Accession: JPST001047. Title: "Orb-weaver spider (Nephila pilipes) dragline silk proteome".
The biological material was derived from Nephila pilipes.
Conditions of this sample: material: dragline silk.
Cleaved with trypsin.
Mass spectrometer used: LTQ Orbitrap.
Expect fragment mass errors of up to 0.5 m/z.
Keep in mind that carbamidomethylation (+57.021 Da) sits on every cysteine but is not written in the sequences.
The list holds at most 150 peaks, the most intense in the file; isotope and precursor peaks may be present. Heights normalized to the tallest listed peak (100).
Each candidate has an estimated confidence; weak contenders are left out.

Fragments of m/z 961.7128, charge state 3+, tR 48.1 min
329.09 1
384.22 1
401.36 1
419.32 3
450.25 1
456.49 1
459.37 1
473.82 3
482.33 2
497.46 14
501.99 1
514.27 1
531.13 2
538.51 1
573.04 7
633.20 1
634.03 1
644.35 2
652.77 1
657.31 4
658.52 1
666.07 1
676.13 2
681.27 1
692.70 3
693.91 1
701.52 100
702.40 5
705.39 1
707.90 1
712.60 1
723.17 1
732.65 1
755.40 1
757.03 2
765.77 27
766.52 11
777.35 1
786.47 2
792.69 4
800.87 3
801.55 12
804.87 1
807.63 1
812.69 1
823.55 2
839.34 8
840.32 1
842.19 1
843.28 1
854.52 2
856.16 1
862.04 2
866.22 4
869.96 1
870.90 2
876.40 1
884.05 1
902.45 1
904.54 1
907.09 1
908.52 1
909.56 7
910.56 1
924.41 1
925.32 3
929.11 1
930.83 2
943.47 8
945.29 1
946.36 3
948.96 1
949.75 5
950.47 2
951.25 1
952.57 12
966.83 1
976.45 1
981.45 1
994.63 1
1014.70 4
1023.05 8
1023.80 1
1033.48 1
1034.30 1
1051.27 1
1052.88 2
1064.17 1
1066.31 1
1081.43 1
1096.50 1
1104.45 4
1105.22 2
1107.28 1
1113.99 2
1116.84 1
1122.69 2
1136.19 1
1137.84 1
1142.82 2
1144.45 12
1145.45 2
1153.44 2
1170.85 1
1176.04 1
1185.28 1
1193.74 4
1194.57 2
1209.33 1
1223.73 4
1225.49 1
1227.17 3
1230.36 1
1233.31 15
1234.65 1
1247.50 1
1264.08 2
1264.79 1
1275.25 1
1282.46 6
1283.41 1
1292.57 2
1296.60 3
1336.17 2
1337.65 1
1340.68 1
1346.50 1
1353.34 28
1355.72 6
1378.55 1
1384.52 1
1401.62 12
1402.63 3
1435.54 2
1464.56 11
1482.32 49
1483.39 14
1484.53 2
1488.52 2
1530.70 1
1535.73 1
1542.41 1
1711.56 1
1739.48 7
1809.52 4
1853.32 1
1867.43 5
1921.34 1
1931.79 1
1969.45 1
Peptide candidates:
1. CEEPCYINSEAEPCPTCECPPQR, 0.99
Modifications: only the fixed ones | Mass error: +3.2 ppm | Backbone bonds with an ion: 13 of 22 | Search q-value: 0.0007 | Taxon: Nephila pilipes | Precursor neutral mass: 2882.117 Da
Fragment annotation:
497.46,y4
657.31,y5
946.36,y7
473.82,y7++
1144.45,y9
1401.62,y11
701.52,y11++
765.77,y12++
801.55,y13++
866.22,y14++
909.56,y15++
1023.05,y17++
1104.45,y18++
1233.31,y20++
419.32,b3
839.34,b6
952.57,b7
1282.46,b10
1482.32,b12
1739.48,b14
757.03,y12-H2O++
1464.56,b12-H2O
1353.34,b11 or y22-H2O++
840.32,b6 isotope
1145.45,y9 isotope
1283.41,b10 isotope
1402.63,y11 isotope
1483.39,b12 isotope